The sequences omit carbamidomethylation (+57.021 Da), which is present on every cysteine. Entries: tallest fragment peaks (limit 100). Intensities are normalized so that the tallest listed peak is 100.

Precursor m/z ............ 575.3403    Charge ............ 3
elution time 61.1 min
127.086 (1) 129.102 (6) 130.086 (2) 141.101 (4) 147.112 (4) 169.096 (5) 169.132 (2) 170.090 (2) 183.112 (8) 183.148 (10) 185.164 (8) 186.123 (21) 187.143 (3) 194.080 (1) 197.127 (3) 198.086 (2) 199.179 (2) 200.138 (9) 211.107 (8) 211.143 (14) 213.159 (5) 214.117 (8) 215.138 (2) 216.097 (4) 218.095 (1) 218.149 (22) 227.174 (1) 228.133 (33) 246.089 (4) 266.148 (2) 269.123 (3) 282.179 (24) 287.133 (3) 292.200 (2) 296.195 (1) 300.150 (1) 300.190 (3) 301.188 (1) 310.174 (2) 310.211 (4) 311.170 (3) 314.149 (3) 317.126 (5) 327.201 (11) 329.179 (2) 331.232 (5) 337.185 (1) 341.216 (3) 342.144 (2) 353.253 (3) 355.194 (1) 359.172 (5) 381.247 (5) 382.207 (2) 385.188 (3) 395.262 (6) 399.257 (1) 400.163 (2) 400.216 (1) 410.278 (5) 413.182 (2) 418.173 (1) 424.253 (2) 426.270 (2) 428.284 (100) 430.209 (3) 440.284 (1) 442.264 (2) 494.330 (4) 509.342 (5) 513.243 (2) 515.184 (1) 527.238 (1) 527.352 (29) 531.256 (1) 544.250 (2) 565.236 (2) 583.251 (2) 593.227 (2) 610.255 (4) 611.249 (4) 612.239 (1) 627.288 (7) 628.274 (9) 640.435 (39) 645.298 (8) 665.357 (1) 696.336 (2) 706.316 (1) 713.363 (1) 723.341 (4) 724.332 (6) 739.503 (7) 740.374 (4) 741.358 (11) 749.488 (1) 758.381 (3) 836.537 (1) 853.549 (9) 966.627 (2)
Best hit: LNMANTLINVIVPLAK, probability 99%
Modifications: none
Elemental formula: C78H138N20O21S
Matched intensity: 82%
Protein: Chondroitin sulfate N-acetylgalactosaminyltransferase 1 (CSGALNACT1, Q8TDX6)
Protein positions: 256-271
Precursor neutral mass: 1722.999 Da
Residues the ladder does not order: L1-N2
Marked peaks: 147.112 y1 | 218.149 y2 | 331.232 y3 | 428.284 y4 | 527.352 y5 | 640.435 y6 | 739.503 y7 | 853.549 y8 | 966.627 y9 | 228.133 b2 | 359.172 b3 | 430.209 b4 | 544.250 b5 | 645.298 b6 | 758.381 b7 | 129.102 y1-H2O | 130.086 y1-NH3 | 211.107 b2-NH3 | 342.144 b3-NH3 | 413.182 b4-NH3 | 627.288 b6-H2O | 628.274 b6-NH3 | 740.374 b7-H2O | 741.358 b7-NH3 | 200.138 a2 | 169.132 VP-CO internal | 183.148 PL-CO internal | 185.164 VI-CO internal | 186.123 NV-CO internal | 187.143 TL-CO internal | 197.127 VP internal | 198.086 NT-H2O internal | 199.179 LI-CO internal | 211.143 PL internal | 213.159 VI internal | 214.117 NV internal | 215.138 TL internal | 216.097 NT internal | 218.095 NM-CO internal | 227.174 LI internal | 246.089 NM internal | 269.123 ANT-H2O internal | 282.179 PLA internal | 287.133 ANT internal | 310.211 IVP internal | 311.170 NTL-H2O internal | 317.126 NMA internal | 327.201 INV internal | 329.179 NTL internal | 341.216 LIN internal | 381.247 VPLA internal | 400.216 ANTL internal | 418.173 MANT internal | 426.270 NVIV internal | 440.284 LINV internal | 442.264 NTLI internal

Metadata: Source organism: Homo sapiens. Proteins were digested with trypsin. Fragmentation = HCD.